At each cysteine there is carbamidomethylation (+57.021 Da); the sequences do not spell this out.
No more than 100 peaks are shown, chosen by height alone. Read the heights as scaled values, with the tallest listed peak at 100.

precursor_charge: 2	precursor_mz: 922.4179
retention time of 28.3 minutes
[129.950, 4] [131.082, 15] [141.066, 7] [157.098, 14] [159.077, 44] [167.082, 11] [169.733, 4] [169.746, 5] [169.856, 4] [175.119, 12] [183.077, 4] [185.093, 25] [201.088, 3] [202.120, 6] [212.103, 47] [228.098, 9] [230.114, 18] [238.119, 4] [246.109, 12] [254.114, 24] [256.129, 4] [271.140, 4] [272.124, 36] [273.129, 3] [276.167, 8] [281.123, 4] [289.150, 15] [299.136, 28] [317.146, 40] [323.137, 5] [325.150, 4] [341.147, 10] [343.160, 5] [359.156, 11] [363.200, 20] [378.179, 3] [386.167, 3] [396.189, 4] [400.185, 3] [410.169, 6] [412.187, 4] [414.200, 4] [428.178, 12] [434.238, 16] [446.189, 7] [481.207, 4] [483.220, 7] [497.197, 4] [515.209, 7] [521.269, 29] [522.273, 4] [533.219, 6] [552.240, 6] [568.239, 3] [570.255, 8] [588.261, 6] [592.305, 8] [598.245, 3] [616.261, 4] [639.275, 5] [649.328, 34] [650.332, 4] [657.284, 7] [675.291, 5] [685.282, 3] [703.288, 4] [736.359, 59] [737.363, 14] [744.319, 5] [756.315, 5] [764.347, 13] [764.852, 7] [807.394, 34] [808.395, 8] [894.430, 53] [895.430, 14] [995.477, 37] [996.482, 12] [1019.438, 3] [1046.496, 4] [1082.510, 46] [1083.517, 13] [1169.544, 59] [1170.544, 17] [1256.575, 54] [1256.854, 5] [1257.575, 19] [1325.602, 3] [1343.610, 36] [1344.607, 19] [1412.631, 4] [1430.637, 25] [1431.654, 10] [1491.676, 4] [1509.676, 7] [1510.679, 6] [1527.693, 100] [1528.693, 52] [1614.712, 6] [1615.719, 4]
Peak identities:
a2	131.082
b2-H2O	141.066
int SP-CO	157.098
b2	159.077
int SP-H2O	167.082
y1	175.119
int SP	185.093
a3	202.120
b3-H2O	212.103
int SAS-H2O	228.098
b3	230.114
int ASP-H2O	238.119
int SAS	246.109
int SPS-H2O	254.114
int ASP	256.129
int SPS	272.124
int SPS isotope	273.129
y2	276.167
a4	289.150
b4-H2O	299.136
b4	317.146
int SASP	343.160
int SPSS	359.156
y3	363.200
b5-H2O	396.189
b5	414.200
y4	434.238
int PSSSS	446.189
b6-H2O	483.220
y5	521.269
y5 isotope	522.273
int PSSSSS	533.219
b7-H2O	570.255
b7	588.261
y6	592.305
y7	649.328
y7 isotope	650.332
b8-H2O	657.284
b8	675.291
y8	736.359
y8 isotope	737.363
b9-H2O	744.319
y17++	764.347
y17++ isotope	764.852
y9	807.394
y9 isotope	808.395
y10	894.430
y10 isotope	895.430
y11	995.477
y11 isotope	996.482
b12-H2O	1019.438
y12	1082.510
y12 isotope	1083.517
y13	1169.544
y13 isotope	1170.544
y14	1256.575
y14 isotope	1257.575
y15-H2O	1325.602
y15	1343.610
y15 isotope	1344.607
y16-H2O	1412.631
y16	1430.637
y17-H2O	1509.676
y17-H2O isotope	1510.679
y17	1527.693
y17 isotope	1528.693
y18	1614.712
y18 isotope	1615.719
Match: ASASPSSSSSTSASGASASTR
Match confidence: near certain
Modified residues: none; Chemical formula: C69H118N24O35; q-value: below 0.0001; Protein's organism: Leishmania tarentolae; Precursor neutral mass: 1842.821 Da; Order not fixed by the main ion series: A1-S2

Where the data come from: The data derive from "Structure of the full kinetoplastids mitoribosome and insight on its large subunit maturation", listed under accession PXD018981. Species in the dataset: Leishmania tarentolae and Trypanosoma cruzi cruzi. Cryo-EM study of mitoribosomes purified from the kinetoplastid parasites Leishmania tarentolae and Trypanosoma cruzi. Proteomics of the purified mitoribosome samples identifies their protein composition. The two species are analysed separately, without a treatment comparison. Cleavage enzyme: trypsin. For these measurements the instrument was Q Exactive and fragmentation was done by HCD.